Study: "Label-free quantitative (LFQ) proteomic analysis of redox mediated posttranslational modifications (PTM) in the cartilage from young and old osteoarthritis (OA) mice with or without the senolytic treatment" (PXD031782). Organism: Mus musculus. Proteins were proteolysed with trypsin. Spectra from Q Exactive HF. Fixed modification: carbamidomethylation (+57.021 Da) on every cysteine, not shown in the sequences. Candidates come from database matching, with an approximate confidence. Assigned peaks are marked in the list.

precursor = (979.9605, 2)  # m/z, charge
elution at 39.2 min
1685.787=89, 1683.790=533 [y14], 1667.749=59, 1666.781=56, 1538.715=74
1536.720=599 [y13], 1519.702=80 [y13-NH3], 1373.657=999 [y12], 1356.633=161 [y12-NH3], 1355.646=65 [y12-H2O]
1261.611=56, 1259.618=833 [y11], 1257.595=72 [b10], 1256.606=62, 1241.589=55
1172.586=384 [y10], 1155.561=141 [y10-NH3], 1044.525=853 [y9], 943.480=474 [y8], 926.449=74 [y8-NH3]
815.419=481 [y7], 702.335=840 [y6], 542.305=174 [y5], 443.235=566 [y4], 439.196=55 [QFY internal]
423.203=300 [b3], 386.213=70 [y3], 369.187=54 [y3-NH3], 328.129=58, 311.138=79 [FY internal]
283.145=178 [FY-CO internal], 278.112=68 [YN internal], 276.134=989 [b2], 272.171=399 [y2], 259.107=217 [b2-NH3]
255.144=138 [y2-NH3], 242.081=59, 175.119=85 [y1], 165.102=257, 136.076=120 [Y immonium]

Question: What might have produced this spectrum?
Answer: FQFYNSQTQICVGNPR [99%]

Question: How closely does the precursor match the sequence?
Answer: Theory gives m/z 979.9625; the error is then -2.1 ppm.